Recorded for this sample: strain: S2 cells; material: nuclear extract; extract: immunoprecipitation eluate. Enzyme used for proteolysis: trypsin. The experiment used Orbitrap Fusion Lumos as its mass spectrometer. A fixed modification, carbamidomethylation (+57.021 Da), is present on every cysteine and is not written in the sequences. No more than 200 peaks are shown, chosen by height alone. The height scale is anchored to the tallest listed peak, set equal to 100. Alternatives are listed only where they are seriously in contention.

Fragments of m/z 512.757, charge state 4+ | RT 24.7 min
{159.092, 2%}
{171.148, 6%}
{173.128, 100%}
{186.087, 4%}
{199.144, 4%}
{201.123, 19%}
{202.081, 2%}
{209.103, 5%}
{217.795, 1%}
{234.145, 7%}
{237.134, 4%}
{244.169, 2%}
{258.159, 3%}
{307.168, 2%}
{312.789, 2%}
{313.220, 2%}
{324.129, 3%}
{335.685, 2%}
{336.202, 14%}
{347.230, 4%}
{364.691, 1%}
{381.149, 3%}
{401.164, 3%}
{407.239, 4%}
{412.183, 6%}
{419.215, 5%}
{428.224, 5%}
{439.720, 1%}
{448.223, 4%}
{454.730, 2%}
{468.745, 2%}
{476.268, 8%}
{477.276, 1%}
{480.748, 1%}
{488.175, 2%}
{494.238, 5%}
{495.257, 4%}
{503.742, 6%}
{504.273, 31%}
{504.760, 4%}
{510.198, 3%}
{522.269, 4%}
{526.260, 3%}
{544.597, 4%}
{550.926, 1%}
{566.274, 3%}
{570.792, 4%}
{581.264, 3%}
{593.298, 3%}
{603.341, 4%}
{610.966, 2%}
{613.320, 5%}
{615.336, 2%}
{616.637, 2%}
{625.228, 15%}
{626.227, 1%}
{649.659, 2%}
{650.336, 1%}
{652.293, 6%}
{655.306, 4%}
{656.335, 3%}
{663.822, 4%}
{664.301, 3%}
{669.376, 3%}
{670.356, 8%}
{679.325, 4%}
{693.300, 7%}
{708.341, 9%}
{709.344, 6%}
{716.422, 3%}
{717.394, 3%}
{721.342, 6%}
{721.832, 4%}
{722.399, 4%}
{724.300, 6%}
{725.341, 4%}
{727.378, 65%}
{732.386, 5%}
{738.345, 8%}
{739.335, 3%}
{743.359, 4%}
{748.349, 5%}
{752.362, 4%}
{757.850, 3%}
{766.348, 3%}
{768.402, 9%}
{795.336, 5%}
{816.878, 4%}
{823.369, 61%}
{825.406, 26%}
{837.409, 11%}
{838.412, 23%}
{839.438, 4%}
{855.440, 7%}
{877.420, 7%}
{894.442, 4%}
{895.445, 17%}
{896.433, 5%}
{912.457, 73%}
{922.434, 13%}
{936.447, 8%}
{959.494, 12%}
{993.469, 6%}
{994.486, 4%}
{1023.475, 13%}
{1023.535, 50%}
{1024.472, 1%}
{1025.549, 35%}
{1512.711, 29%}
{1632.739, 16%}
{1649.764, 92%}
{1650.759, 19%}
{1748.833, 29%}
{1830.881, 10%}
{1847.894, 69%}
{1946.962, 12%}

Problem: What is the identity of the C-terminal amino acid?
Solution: Residue: lysine (K).

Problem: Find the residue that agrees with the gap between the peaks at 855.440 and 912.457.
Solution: Between the peaks lies a gap of 57.017, matching glycine (G), for which the residue mass is 57.021.

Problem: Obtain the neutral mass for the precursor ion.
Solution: Computed: 2046.999 Da. Method: (m/z − 1.00728) × 4.

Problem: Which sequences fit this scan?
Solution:
1) TVVVHADADDLGQGGHELSK (confidence 0.98)

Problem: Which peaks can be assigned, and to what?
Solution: 171.148 -> internal VV-CO | 173.128 -> a2 | 186.087 -> internal GQ | 199.144 -> internal VV | 201.123 -> b2 | 209.103 -> internal HA | 234.145 -> y2 | 237.134 -> internal VH | 307.168 -> y5²⁺ | 335.685 -> y6²⁺ | 336.202 -> internal VVH | 347.230 -> y3 | 407.239 -> internal VVHA | 419.215 -> y8-H2O²⁺ | 428.224 -> y8²⁺ | 448.223 -> y9-NH3²⁺ | 454.730 -> b9²⁺ | 476.268 -> y4 | 504.273 -> y10-H2O²⁺ | 504.760 -> y10-NH3²⁺ | 570.792 -> y11²⁺ | 613.320 -> y5 | 616.637 -> y18³⁺ | 649.659 -> y19³⁺ | 655.306 -> y13-NH3²⁺ | 663.822 -> y13²⁺ | 670.356 -> y6 | 721.342 -> y14²⁺ | 722.399 -> b7 | 727.378 -> y7 | 748.349 -> y15-NH3²⁺ | 816.878 -> y16-NH3²⁺ | 837.409 -> y8-H2O | 838.412 -> y8-NH3 | 855.440 -> y8 | 894.442 -> y9-H2O | 895.445 -> y9-NH3 | 912.457 -> y9 | 1023.475 -> b10 | 1024.472 -> b10 isotope | 1025.549 -> y10 | 1512.711 -> y15 | 1632.739 -> y16-NH3 | 1649.764 -> y16 | 1650.759 -> y16 isotope | 1748.833 -> y17 | 1830.881 -> y18-NH3 | 1847.894 -> y18 | 1946.962 -> y19

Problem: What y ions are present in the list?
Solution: y2, y3, y4, y5, y6, y7, y8, y9, y10, y11, y13, y14, y15, y16, y17, y18 and y19.

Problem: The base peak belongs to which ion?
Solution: The peak at m/z 173.128 belongs to a2, i.e. the first 2 residues (TV), charge 1+, minus CO.

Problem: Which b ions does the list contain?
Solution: b2, b7, b9 and b10.